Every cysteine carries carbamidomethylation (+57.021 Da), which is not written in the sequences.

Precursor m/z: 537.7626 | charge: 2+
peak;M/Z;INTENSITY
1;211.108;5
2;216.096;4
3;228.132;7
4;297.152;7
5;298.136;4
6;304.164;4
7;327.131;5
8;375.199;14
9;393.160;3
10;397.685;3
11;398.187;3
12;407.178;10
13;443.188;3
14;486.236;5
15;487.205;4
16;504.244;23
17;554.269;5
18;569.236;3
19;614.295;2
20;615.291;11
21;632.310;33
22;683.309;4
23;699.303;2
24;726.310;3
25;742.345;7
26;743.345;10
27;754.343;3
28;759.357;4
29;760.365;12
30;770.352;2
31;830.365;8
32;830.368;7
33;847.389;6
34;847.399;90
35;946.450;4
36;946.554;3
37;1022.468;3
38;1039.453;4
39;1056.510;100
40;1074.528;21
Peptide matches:
- QVSQQEAER [confident, 99%]
Mods: none
Molecular formula: C42H71N15O18
Calculated monoisotopic mass: 1073.5102 Da
Intensity explained: 40%
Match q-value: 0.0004
Fragment annotation:
211.11,b2-NH3
228.13,b2
297.15,b3-H2O
298.14,b3-NH3
304.16,y2
375.20,y3
486.24,y4-H2O
504.24,y4
614.30,y5-H2O
632.31,y5
683.31,b6-NH3
742.35,y6-H2O
743.35,y6-NH3
754.34,b7-NH3
760.37,y6
830.37,y7-NH3
847.39,y7
946.45,y8
1074.53,p

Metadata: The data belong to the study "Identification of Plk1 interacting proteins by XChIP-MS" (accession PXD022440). Taxonomy: Xenopus laevis. Sample conditions: material: chromatin immunoprecipitate from sperm nuclei replicated in egg extract; extract: formaldehyde cross-linked chromatin immunoprecipitation, in-gel tryptic digest. Cleavage enzyme: trypsin. MS instrument: TripleTOF 4600.